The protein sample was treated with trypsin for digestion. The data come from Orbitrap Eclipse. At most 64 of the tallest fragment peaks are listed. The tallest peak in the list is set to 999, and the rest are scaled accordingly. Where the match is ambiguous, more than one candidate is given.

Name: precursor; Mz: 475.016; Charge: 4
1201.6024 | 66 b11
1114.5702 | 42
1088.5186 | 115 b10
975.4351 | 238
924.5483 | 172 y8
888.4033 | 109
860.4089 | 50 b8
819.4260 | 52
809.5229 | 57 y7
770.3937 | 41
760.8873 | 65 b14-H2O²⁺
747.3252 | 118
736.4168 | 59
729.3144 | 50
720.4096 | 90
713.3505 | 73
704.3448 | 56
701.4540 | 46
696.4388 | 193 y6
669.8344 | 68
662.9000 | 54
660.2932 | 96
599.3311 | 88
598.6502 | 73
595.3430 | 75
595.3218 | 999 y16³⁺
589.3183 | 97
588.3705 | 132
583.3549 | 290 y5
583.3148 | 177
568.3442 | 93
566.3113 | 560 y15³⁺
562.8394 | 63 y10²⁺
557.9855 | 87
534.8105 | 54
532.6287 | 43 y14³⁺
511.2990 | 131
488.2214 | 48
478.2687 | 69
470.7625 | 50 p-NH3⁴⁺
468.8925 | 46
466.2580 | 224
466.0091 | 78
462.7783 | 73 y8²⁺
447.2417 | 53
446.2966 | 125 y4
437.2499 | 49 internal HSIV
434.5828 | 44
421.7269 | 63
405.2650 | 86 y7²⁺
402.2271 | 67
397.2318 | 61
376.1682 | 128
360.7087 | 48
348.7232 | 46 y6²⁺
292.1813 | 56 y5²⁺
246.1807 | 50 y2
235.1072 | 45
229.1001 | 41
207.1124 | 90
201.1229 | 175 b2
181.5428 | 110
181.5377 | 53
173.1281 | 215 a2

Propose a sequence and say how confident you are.
1. LSTDREASIDILHSIVK (prob. 0.99)

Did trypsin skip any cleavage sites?
Missed cleavages: 1; C-terminal to R5.